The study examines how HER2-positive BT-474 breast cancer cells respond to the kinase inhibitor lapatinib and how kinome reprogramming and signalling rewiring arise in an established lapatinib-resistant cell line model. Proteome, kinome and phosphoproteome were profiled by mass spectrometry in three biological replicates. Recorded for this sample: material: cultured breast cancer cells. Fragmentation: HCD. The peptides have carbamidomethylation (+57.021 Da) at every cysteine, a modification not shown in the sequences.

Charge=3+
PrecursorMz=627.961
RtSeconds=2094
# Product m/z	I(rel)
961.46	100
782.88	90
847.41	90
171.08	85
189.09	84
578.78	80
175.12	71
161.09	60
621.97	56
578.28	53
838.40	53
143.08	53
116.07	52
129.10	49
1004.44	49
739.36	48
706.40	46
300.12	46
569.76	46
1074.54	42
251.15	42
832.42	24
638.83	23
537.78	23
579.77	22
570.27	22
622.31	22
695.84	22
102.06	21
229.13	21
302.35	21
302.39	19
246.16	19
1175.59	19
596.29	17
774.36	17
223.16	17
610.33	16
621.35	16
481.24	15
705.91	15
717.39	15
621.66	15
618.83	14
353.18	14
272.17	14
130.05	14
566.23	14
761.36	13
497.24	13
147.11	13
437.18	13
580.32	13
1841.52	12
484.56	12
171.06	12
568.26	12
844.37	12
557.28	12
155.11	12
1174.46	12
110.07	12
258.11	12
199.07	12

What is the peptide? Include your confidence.
STESSNTTIEDEDVKAR
Confidence in the match: 0.99

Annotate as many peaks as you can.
{"E immonium": 102.06, "a2": 161.09, "b2-H2O": 171.08, "y1": 175.12, "b2": 189.09, "y2-NH3": 229.13, "y2": 246.16, "b3-H2O": 300.12, "y8(2+)": 481.24, "y9(2+)": 537.78, "p-H2O(3+)": 621.97, "y11(2+)": 638.83, "y12(2+)": 695.84, "y6": 717.39, "y13(2+)": 739.36, "y14-NH3(2+)": 774.36, "y14(2+)": 782.88, "y7": 832.42, "y15-H2O(2+)": 838.40, "y15(2+)": 847.41, "y8": 961.46, "y9": 1074.54, "y10": 1175.59}

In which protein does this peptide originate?
Calcium/calmodulin-dependent protein kinase type II subunit delta (CAMK2D, Q13557), residues 330 to 346.

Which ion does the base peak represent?
The identity of the m/z 961.46 peak is y8: the last 8 residues (EDEDVKAR), charge 1+.